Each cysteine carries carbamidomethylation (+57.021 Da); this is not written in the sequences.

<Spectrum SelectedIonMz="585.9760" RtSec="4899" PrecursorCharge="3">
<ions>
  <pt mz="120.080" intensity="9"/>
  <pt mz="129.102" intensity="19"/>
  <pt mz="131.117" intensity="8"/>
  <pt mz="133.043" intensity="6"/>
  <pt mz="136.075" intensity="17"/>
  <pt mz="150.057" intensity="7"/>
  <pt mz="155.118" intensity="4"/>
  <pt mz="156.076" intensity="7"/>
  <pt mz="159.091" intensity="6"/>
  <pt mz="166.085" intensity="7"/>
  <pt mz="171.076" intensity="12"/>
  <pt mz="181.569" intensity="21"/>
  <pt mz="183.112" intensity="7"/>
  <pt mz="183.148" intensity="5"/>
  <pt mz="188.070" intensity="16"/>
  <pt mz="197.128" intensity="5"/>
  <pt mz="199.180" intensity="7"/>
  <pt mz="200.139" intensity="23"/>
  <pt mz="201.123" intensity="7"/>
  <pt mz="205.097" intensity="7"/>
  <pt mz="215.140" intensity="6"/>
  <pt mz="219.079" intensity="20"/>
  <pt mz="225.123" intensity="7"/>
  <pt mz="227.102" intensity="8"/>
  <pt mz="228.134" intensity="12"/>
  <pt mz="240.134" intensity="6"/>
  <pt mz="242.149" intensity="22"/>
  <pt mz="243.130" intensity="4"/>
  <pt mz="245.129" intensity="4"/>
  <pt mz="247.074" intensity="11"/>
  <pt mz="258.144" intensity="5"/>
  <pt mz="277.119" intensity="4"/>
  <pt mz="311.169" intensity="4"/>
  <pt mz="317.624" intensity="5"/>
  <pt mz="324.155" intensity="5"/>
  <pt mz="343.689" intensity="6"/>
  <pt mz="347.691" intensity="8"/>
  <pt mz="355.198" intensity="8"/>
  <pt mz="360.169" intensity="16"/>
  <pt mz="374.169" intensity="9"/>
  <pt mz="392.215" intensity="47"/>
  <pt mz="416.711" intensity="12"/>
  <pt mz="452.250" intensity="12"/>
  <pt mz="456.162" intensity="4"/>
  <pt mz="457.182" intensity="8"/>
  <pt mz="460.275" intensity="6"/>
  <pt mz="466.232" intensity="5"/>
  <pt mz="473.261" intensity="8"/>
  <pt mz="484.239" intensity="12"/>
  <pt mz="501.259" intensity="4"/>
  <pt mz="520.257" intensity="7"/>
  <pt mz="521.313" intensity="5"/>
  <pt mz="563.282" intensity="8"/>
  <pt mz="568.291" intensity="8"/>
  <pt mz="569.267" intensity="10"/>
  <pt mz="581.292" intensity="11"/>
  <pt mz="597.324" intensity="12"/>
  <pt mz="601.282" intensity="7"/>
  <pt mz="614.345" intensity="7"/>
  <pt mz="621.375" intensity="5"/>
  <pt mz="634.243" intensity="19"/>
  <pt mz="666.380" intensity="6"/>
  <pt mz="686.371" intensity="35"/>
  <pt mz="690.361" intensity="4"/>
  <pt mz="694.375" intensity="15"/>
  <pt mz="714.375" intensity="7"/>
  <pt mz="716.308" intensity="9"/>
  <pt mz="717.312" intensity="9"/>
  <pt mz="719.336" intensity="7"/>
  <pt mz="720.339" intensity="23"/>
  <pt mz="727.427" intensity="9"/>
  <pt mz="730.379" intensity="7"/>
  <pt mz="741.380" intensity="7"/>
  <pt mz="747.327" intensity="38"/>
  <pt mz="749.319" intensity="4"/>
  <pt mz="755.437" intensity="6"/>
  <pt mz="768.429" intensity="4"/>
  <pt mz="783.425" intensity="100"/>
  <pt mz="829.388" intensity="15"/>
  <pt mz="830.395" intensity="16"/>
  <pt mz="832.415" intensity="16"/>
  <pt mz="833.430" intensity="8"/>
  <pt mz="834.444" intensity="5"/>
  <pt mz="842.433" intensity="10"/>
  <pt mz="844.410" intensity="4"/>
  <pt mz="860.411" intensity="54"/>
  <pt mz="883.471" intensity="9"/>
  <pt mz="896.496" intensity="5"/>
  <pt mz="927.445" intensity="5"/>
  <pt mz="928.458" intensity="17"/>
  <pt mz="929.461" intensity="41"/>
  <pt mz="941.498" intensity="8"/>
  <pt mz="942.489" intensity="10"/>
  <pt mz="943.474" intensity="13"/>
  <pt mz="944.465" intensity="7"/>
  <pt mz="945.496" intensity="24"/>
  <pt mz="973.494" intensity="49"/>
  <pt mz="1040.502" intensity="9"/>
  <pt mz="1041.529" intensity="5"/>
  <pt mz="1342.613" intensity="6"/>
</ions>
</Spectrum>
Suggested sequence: DMACRIILPPEKELA
Confidence in the match: high, 99%
Precursor error: +0.1 ppm
Bonds covered: 7 of 14
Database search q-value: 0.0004
Neutral mass: 1754.906 Da
Order not fixed by the main ion series: D1-M2, A3-R5, P10-E11, K12-A15
Labelled peaks: imm(C(cam)) = 133.04, a2 = 219.08, b2 = 247.07, b5^2 = 317.62, internal PPE = 324.16, y6^2 = 343.69, internal PEK = 355.20, b6^2 = 374.17, y7^2 = 392.22, internal PPEK = 452.25, y4 = 460.28, internal PEKE = 484.24, internal ACRI = 501.26, internal PPEKE = 581.29, internal PEKEL = 597.32, b5 = 634.24, y6 = 686.37, internal PPEKEL = 694.38, a6 = 719.34, b6 = 747.33, y7 = 783.43, a7 = 832.42, b7 = 860.41, a8 = 945.50, b8 = 973.49

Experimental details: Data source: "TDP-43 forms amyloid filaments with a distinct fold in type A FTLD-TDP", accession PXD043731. The analysed material came from Homo sapiens. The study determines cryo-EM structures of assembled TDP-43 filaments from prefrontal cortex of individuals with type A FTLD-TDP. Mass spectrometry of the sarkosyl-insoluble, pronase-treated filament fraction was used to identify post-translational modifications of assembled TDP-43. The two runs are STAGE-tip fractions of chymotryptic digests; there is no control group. Protease for the digest: chymotrypsin. MS/MS on Orbitrap Eclipse, fragmentation by HCD.